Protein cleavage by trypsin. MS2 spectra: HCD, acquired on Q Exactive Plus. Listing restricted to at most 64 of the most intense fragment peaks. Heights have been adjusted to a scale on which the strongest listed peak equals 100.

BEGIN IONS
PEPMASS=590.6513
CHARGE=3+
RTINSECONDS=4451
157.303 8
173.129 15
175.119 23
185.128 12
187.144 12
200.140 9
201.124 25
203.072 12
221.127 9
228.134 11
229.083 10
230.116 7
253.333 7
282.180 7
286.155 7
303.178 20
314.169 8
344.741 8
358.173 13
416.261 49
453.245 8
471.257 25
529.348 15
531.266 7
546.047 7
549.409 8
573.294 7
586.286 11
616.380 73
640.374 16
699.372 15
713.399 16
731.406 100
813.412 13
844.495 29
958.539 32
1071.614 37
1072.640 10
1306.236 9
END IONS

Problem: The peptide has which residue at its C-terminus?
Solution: It is arginine (R).

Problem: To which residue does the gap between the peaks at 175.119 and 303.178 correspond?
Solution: Subtraction gives 128.059, which matches the residue mass of glutamine (Q) (128.059).

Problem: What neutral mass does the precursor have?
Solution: With 1.00728 as the proton mass, (m/z − 1.00728) × 3 = 1768.932 Da.

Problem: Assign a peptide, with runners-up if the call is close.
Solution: [Acetyl]-ADLDK[GG]LNIDSIIQR
Estimated confidence: very strong, 99%
Other possibilities: none close

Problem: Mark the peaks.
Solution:
ion	m/z
internal-SI-28	173.129
y1	175.119
internal-LN-28	200.140
internal-SI	201.124
internal-LN	228.134
b2	229.083
y2-17	286.155
y2	303.178
a3	314.169
internal-DK[GG]	358.173
y3	416.261
y8-17(2+)	471.257
y4	529.348
internal-DLDK[GG]	586.286
y5	616.380
y6-18	713.399
y6	731.406
y7	844.495
y8	958.539
y9	1071.614

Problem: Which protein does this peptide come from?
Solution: Serine/threonine-protein phosphatase PP1-gamma catalytic subunit (PPP1CC, P36873), residues 2 to 15.

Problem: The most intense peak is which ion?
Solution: The ion y6 accounts for m/z 731.406: the last 6 residues (DSIIQR), charge 1+.

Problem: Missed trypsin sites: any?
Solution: Count: 0.

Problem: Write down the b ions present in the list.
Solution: b2.